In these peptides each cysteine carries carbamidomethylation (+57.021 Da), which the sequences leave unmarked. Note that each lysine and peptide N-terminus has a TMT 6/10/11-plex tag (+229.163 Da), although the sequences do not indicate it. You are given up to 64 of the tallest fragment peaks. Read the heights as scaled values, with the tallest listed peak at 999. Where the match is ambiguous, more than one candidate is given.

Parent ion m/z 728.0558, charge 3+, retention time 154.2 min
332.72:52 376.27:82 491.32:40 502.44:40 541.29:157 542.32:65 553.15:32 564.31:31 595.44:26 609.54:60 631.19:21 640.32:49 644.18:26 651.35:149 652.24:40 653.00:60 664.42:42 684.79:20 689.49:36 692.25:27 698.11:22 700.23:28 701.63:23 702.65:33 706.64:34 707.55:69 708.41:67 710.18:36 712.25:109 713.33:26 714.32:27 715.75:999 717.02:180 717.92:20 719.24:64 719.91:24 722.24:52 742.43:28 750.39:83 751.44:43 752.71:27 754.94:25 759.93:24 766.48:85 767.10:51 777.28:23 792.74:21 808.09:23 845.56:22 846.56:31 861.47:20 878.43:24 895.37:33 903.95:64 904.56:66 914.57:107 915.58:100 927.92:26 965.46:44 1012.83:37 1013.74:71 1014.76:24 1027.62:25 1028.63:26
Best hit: YRDPLETLSQVCDK, 99%
Theoretical neutral mass: 2181.1505 Da
Error: -2.3 ppm
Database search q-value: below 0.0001
Neutral mass: 2181.146 Da
Residues the ladder does not order: Y1-D3, P4-L8
Fragment annotation:
332.72 52 ?
376.27 82 y1
491.32 40 y2
502.44 40 ?
541.29 157 ?
542.32 65 ?
553.15 32 ?
564.31 31 ?
595.44 26 ?
609.54 60 ?
631.19 21 ?
640.32 49 ?
644.18 26 ?
651.35 149 y3
652.24 40 y3 iso1
653.00 60 ?
664.42 42 b3
684.79 20 ?
689.49 36 ?
692.25 27 ?
698.11 22 ?
700.23 28 ?
701.63 23 ?
702.65 33 ?
706.64 34 ?
707.55 69 ?
708.41 67 ?
710.18 36 ?
712.25 109 ?
713.33 26 ?
714.32 27 ?
715.75 999 ?
717.02 180 b10^2+
717.92 20 ?
719.24 64 ?
719.91 24 ?
722.24 52 ?
742.43 28 ?
750.39 83 y4
751.44 43 y4 iso1
752.71 27 ?
754.94 25 ?
759.93 24 ?
766.48 85 b11^2+
767.10 51 ?
777.28 23 ?
792.74 21 ?
808.09 23 ?
845.56 22 ?
846.56 31 ?
861.47 20 ?
878.43 24 y5
895.37 33 ?
903.95 64 ?
904.56 66 ?
914.57 107 ?
915.58 100 ?
927.92 26 ?
965.46 44 y6
1012.83 37 ?
1013.74 71 ?
1014.76 24 ?
1027.62 25 ?
1028.63 26 ?

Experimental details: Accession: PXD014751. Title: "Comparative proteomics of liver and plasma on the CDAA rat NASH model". Organism: Rattus norvegicus. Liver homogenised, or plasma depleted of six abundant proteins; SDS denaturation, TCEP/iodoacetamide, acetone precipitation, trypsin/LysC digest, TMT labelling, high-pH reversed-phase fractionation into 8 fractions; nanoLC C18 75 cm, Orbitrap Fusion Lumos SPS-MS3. Conditions of this sample: strain: Han Wistar (RjHan:WI); time: 12 weeks on diet; diet: CDAA and CSAA animals mixed in one TMT plex. The protease here was trypsin. Fragmentation: CID; instrument: Orbitrap Fusion Lumos. Expect fragment mass errors of up to 0.5 m/z.